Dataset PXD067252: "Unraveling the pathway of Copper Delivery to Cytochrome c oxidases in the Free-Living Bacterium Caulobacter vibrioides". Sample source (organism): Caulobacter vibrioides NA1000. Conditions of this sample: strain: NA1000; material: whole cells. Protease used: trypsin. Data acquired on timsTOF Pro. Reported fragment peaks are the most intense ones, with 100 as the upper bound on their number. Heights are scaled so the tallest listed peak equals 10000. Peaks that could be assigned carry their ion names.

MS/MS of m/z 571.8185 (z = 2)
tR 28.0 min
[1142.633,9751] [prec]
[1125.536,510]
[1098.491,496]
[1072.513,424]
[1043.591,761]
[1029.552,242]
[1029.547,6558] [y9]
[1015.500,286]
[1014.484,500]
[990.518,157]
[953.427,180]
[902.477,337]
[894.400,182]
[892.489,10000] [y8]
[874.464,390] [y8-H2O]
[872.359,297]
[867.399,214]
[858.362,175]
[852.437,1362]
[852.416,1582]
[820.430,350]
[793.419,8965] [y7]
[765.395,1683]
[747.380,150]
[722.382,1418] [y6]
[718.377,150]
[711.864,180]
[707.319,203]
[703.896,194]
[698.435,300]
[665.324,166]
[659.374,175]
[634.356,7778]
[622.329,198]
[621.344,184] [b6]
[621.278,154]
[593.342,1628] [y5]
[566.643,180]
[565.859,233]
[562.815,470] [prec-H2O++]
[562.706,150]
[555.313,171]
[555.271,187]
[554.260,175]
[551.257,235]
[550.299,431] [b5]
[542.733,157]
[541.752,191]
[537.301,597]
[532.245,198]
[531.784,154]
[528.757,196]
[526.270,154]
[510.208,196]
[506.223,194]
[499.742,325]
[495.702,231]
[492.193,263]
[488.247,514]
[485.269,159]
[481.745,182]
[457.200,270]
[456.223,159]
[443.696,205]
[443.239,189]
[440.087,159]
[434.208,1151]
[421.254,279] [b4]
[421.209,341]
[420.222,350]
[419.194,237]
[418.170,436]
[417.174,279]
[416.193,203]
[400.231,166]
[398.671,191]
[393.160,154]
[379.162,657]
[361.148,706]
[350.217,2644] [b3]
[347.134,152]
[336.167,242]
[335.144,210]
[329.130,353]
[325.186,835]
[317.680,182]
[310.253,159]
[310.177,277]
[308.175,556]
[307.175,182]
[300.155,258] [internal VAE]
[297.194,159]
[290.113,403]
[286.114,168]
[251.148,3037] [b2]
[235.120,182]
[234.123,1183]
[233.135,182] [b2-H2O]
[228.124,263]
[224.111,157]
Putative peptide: LHVAEALAYR, probability 0.99
PTMs: none | Chemical formula: C52H83N15O14 | Calculated mass: 1141.6244 Da | Precursor mass error: -1.7 ppm | Bond coverage: 6 of 9 | From protein: Uncharacterized protein YifB (chlI, A0A0H3C2V3) | Location: 489-498 | Order not fixed by the main ion series: L7-R10